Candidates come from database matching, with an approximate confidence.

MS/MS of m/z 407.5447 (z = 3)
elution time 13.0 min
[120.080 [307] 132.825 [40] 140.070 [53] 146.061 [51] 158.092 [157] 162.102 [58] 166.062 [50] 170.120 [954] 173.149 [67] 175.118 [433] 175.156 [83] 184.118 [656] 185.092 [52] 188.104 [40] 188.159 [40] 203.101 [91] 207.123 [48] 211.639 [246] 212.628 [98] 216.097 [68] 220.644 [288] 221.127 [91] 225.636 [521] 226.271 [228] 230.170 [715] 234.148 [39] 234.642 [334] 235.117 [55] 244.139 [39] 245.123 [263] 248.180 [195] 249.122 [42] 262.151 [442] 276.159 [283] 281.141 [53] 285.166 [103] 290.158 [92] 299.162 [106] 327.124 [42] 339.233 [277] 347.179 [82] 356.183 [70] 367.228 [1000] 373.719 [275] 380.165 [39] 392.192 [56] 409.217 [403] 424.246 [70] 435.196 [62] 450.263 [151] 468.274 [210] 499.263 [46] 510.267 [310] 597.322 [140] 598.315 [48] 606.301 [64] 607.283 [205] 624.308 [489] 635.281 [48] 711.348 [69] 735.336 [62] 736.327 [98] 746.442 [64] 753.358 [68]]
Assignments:
175.118 y1 +R
262.151 y2 +S
409.217 y3 +F
510.267 y4 +T
624.308 y5 +N
753.358 y6 +E
367.228 b1 +(+229.16)-H
184.118 b1 2+
468.274 b2 +T
234.642 b2 2+
597.322 b3 +E
299.162 b3 2+
356.183 b4 2+ +N
158.092 y1-NH3
244.139 y2-H2O
245.123 y2-NH3
392.192 y3-NH3
606.301 y5-H2O
607.283 y5-NH3
735.336 y6-H2O
736.327 y6-NH3
450.263 b2-H2O
225.636 b2-H2O 2+
290.158 b3-H2O 2+
347.179 b4-H2O 2+
339.233 a1
188.104 int. NT-CO
216.097 int. NT
221.127 int. TF-CO
249.122 int. TF
120.080 imm. F
230.170 whole tag
Assignment: (+229.16)-HTENTFSR [almost certain, 99%]
Mods: a TMT 6/10/11-plex tag on the N-terminus
Molecular formula: C49[13C]4H82N15[15N]O17
Theoretical neutral mass: 1219.6148 Da
Explained intensity: 67%
Backbone bonds with an ion: 7 of 7
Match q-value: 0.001
Source protein: Caldesmon (CALD1, Q05682)
Position in protein: 505-512
Measured neutral mass: 1219.612 Da
Order not shown by the fragments: none

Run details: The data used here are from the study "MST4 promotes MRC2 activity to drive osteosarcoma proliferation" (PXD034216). The sample is from Homo sapiens. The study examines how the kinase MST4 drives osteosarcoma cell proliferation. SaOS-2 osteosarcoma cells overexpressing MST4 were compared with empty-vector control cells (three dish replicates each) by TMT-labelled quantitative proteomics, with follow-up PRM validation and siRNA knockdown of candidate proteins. Sample details: strain: SaOS-2; material: osteosarcoma cells; tmt mix: MST4 overexpression and empty vector control, three replicates each. enzyme=trypsin. The measurements used Orbitrap Fusion as the mass spectrometer and HCD for fragmentation.